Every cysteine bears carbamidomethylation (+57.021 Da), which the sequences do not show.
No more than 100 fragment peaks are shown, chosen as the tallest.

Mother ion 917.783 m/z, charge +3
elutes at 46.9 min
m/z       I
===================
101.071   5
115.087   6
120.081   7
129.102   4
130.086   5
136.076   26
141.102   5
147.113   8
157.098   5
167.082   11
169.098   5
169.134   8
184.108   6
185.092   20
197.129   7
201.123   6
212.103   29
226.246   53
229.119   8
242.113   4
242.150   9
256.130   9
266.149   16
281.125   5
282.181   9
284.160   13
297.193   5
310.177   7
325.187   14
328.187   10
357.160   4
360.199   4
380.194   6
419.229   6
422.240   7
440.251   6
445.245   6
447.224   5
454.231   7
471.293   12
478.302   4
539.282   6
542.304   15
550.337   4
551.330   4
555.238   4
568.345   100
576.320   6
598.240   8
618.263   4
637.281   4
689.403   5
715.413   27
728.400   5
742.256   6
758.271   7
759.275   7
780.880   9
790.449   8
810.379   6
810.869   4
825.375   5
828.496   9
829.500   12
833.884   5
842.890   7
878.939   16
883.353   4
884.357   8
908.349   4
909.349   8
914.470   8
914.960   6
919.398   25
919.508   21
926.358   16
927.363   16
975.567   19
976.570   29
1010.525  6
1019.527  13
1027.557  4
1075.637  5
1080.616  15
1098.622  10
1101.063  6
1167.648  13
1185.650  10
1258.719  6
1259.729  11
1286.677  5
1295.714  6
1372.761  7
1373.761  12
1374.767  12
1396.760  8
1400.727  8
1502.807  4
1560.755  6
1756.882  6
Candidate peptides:
1. ECHK(carb)CPAPNLEGGPSVFIFPPNIK	0.25
2. (carb)-ECHKCPAPNLEGGPSVFIFPPNIK	0.15
3. another sequence or form	0.60
The fragments leave the site open.
Precursor neutral mass: 2750.327 Da
Peak assignments (best match): imm F at 120.081 | y1-H2O+ at 129.102 | y1-NH3+ at 130.086 | y1+ at 147.113 | internal GGP at 212.103 | internal GPS at 242.113 | internal PAP at 266.149 | internal PSV at 284.160 | internal PNL at 325.187 | internal PAPN at 380.194 | internal PPNI at 422.240 | internal PNLE at 454.231 | y4+ at 471.293 | y5+ at 568.345 | b4+ at 598.240 | y6+ at 715.413 | b5+ at 758.271 | y7+ at 828.496 | b7-H2O+ at 908.349 | b7+ at 926.358 | b7+ iso1 at 927.363 | y8+ at 975.567 | y11+ at 1258.719 | y13+ at 1372.761

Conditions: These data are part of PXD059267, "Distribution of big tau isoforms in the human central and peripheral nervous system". Sample: Homo sapiens. The enzyme used for digestion was trypsin. Data were collected with HCD fragmentation on Orbitrap Exploris 480.